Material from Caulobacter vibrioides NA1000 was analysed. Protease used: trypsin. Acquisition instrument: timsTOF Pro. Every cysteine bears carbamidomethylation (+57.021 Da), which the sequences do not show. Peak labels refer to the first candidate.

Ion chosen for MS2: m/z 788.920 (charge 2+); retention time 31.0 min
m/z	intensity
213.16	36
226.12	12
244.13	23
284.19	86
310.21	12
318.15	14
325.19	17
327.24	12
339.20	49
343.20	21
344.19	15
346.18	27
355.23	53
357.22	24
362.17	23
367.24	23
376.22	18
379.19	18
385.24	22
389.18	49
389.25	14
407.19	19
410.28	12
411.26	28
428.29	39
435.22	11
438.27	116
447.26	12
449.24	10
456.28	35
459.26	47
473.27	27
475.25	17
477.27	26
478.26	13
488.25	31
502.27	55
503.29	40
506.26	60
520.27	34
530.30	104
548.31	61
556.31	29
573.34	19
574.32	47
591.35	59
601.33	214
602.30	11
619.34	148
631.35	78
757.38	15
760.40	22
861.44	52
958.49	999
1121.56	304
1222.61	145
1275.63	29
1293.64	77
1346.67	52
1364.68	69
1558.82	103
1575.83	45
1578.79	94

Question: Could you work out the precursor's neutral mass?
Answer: Subtract 1.00728 from the m/z and multiply the result by 2: 1575.825 Da.

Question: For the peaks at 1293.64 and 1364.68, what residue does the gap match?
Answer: For a gap of 71.04, the match is alanine (A), with residue mass 71.04.

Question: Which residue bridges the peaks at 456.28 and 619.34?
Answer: They sit 163.06 apart, and that matches tyrosine (Y) (residue mass 163.06).

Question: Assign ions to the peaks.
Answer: y3 = 389.25, y4 = 503.29, y6 = 631.35, y7 = 760.40, y8 = 861.44, y9 = 958.49, y10 = 1121.56, y11 = 1222.61, y12 = 1293.64, y13 = 1364.68, b2 = 213.16, b3 = 284.19, b4 = 355.23, b5 = 456.28, b6 = 619.34, y12-H2O = 1275.63, y13-H2O = 1346.67, b5-H2O = 438.27, b6-H2O = 601.33, a4 = 327.24, a5 = 428.29, a6 = 591.35, int(AAT-H2O) = 226.12, int(AAT) = 244.13, int(LAAT) = 357.22, int(TYP) = 362.17, int(AATY) = 407.19

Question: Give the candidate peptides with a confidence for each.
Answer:
1) VLAATYPTEGANTLR 99%

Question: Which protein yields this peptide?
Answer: 5-methylcytosine-specific restriction enzyme MRR (CCNA_00658, A0A0H3C4A5), residues 47 to 61.

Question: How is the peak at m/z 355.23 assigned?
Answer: m/z 355.23, ion b4, the first 4 residues (VLAA), charge 1+.

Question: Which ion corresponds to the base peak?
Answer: m/z 958.49 is identified as y9, representing the last 9 residues (PTEGANTLR), charge 1+.

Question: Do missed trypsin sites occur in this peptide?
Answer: Zero.